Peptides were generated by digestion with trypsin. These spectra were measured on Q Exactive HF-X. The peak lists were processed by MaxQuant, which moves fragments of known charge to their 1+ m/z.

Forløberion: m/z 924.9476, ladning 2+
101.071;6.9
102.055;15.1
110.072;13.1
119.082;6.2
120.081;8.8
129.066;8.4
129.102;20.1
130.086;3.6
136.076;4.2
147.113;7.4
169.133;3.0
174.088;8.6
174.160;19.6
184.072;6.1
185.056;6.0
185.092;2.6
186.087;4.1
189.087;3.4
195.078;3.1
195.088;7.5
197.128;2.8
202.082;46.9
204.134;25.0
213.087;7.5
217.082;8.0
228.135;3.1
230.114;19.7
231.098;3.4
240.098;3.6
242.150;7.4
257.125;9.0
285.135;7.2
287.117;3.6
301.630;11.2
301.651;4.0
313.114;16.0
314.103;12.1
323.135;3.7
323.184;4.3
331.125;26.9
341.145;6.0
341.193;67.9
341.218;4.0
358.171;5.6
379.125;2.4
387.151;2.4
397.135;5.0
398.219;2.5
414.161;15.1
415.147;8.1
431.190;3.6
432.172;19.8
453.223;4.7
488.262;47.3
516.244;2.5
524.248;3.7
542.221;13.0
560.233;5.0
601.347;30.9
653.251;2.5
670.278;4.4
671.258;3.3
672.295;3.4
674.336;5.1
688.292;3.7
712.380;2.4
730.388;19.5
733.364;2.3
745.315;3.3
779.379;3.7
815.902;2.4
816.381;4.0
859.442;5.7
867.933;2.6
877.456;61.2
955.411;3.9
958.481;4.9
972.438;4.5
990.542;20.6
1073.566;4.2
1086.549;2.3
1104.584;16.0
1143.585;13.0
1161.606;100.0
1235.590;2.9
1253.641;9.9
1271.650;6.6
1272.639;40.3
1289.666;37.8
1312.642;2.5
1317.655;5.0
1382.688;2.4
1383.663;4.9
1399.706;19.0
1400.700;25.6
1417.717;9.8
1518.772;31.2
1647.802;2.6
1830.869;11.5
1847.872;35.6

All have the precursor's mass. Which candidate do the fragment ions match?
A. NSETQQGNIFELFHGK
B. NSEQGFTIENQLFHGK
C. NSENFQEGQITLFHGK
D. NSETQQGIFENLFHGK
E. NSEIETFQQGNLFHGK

Candidate A.

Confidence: 0.99
Peak assignments: 101.071 [Q immonium], 102.055 [E immonium], 110.072 [H immonium], 120.081 [F immonium], 129.102 [y1-H2O], 130.086 [y1-NH3], 147.113 [y1], 174.088 [a2], 184.072 [b2-H2O], 185.056 [b2-NH3], 186.087 [int. QG], 189.087 [int. SE-CO], 195.088 [int. HG], 202.082 [b2], 204.134 [y2], 213.087 [int. ET-H2O], 217.082 [int. SE], 228.135 [int. NI], 230.114 [int. TQ], 231.098 [int. ET], 257.125 [int. QQ], 285.135 [int. FH], 313.114 [b3-H2O], 323.184 [y3-H2O], 331.125 [b3], 341.193 [y3], 358.171 [int. TQQ], 398.219 [int. LFH], 414.161 [b4-H2O], 415.147 [b4-NH3], 432.172 [b4], 488.262 [y4], 542.221 [b5-H2O], 560.233 [b5], 601.347 [y5], 670.278 [b6-H2O], 671.258 [b6-NH3], 688.292 [b6], 712.380 [y6-H2O], 730.388 [y6], 745.315 [b7], 815.902 [y14-NH3++], 859.442 [y7-H2O], 867.933 [y15++], 877.456 [y7], 955.411 [b9-NH3], 972.438 [b9], 990.542 [y8], 1104.584 [y9], 1143.585 [y10-H2O], 1161.606 [y10], 1271.650 [y11-H2O], 1272.639 [y11-NH3], 1289.666 [y11], 1399.706 [y12-H2O], 1400.700 [y12-NH3], 1417.717 [y12], 1518.772 [y13], 1647.802 [y14]